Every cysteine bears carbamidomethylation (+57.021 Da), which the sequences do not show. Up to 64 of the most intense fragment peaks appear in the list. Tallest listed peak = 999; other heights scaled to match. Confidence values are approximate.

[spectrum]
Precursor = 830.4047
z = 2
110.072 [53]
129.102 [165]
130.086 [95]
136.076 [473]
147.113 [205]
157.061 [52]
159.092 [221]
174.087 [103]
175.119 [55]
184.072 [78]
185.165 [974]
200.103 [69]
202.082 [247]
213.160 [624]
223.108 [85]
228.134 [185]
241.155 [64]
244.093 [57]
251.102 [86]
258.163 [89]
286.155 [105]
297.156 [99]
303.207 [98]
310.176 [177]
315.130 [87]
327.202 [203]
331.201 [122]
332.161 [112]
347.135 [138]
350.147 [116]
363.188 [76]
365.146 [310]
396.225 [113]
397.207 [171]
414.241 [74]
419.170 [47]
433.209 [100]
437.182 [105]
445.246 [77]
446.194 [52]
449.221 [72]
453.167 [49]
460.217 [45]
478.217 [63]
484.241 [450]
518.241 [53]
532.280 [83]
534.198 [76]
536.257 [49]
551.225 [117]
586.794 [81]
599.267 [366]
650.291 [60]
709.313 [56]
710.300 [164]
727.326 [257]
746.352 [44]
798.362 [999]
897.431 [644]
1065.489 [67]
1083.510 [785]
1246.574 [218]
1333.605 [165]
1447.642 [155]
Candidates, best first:
#1 VLNSYWVAQDSSYK [almost certain, 99%]
Modifications: none
Formula: C76H110N18O24
Calculated monoisotopic mass: 1658.7940 Da
Mass error: +0.5 ppm
Matched intensity: 86%
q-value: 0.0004
Stretches of unproven order: V1-L2
Labelled peaks: 129.102 y1-H2O | 130.086 y1-NH3 | 136.076 immonium Y | 147.113 y1 | 159.092 immonium W | 174.087 int(NS-CO) | 184.072 int(NS-H2O) | 185.165 a2 | 200.103 int(AQ) | 202.082 int(NS) | 213.160 b2 | 223.108 int(SY-CO) | 228.134 int(LN) | 244.093 int(QD) | 251.102 int(SY) | 258.163 int(WV-CO) | 286.155 int(WV) | 310.176 y2 | 315.130 int(AQD) | 327.202 b3 | 347.135 int(NSY-H2O) | 350.147 int(YW) | 365.146 int(NSY) | 396.225 b4-H2O | 397.207 y3 | 419.170 int(SYW-H2O) | 437.182 int(SYW) | 449.221 y8^2 | 484.241 y4 | 551.225 int(NSYW) | 599.267 y5 | 709.313 y6-H2O | 710.300 y6-NH3 | 727.326 y6 | 746.352 b6-NH3 | 798.362 y7 | 897.431 y8 | 1083.510 y9 | 1246.574 y10 | 1333.605 y11 | 1447.642 y12

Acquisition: Organisms in this study: Spodoptera frugiperda and Trichoplusia ni. Sample conditions: strain: Sf21; material: cells; extract: tryptic peptides, high pH reversed-phase prefractionated; method: MaxQuant Andromeda peak list, HCD FTMS. Proteins were digested with trypsin. Fragment peaks have been charge-reduced to 1+ wherever their charge could be determined.